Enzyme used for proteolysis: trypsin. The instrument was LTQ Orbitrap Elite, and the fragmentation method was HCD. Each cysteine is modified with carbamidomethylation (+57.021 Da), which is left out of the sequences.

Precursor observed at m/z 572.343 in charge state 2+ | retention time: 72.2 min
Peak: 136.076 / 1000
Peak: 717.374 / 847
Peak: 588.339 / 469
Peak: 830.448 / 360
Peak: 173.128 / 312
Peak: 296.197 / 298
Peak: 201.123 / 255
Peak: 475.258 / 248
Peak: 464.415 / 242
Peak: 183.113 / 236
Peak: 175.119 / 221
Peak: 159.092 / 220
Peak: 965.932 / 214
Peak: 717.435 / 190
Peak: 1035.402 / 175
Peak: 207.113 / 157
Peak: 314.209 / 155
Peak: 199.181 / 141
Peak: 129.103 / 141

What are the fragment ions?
[(175.119, "y1"), (475.258, "y4"), (588.339, "y5"), (717.374, "y6"), (830.448, "y7"), (201.123, "b2"), (314.209, "b3"), (183.113, "b2-18"), (296.197, "b3-18"), (173.128, "a2")]

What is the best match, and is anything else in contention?
LSLIELAQTR - confident

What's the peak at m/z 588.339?
The peak at m/z 588.339 comes from y5, that is, the last 5 residues (LAQTR), charge 1+.

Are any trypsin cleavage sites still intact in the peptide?
The peptide contains none.